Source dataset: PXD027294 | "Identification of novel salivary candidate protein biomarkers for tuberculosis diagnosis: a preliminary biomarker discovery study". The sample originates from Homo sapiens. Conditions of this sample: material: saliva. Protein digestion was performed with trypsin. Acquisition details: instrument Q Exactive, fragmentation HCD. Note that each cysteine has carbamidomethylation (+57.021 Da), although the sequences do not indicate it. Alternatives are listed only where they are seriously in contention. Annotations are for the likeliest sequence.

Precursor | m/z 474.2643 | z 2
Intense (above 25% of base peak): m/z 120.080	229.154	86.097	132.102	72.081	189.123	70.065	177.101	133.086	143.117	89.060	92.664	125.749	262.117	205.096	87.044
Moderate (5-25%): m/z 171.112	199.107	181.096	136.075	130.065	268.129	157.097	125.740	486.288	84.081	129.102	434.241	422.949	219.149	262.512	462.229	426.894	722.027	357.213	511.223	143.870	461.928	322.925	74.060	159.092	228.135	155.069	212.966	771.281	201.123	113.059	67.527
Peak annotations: 70.065 (Imm-P), 72.081 (Imm-V), 74.060 (Imm-T), 86.097 (Imm-L/I), 120.080 (Imm-F), 129.102 (internal-VG-CO), 132.102 (y1), 157.097 (internal-VG), 171.112 (y2-H2O), 177.101 (a2), 181.096 (internal-PT-H2O), 189.123 (y2), 199.107 (internal-PT), 201.123 (internal-LS), 205.096 (b2), 262.117 (b3), 434.241 (a5), 462.229 (b5), 486.288 (y5)
Sequences that fit:
* GFGLSPTVGL	0.99
Explained intensity: 55%; Organism: Homo sapiens; Precursor neutral mass: 946.514 Da; Stretches of unproven order: G1-F2, L4-S5, P6-V8